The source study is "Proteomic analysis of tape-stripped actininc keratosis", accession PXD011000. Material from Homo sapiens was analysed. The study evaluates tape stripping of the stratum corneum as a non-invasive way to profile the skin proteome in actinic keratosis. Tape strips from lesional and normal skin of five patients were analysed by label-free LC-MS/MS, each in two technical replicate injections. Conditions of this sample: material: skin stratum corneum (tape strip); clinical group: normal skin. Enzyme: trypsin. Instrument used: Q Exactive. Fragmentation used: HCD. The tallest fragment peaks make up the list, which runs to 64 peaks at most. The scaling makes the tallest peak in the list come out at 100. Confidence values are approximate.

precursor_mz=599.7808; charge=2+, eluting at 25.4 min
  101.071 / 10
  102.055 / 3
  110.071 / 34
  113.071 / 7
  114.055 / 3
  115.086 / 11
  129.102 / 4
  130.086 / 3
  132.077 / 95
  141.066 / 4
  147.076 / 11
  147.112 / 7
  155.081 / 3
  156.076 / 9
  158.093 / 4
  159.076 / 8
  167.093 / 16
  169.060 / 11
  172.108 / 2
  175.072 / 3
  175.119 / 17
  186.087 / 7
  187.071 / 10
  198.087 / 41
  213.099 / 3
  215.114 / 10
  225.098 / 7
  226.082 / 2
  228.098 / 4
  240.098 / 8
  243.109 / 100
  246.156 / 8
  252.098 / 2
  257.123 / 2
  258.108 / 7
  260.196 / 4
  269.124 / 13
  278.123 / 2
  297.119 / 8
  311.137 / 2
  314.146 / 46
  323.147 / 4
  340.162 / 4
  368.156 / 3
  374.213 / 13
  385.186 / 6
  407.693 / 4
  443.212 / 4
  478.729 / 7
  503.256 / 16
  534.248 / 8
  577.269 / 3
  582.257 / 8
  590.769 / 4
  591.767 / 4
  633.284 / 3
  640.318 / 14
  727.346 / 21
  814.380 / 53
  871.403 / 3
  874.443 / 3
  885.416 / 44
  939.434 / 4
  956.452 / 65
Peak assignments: 243.109 -> b2, 956.452 -> y9, 814.380 -> y7, 314.146 -> b3, 885.416 -> y8, 110.071 -> Imm-H, 727.346 -> y6, 175.119 -> y1, 503.256 -> y4, 640.318 -> y5, 374.213 -> y3, 147.076 -> int SS-CO, 215.114 -> a2, 101.071 -> Imm-Q, 246.156 -> y2, 159.076 -> int AS, 534.248 -> y10-NH3++, 297.119 -> b3-NH3, 240.098 -> int EQ-H2O, 478.729 -> y9++, 225.098 -> b2-H2O, 258.108 -> int EQ, 385.186 -> b4, 158.093 -> y1-NH3, 141.066 -> int AS-H2O, 939.434 -> y9-NH3, 443.212 -> y8++, 407.693 -> y7++, 368.156 -> b4-NH3, 175.072 -> int SS, 102.055 -> Imm-E, 226.082 -> b2-NH3
Proposed peptide: [Carbamidomethyl]-GQAASSHEQAR (0.55)
Measured neutral mass: 1197.547 Da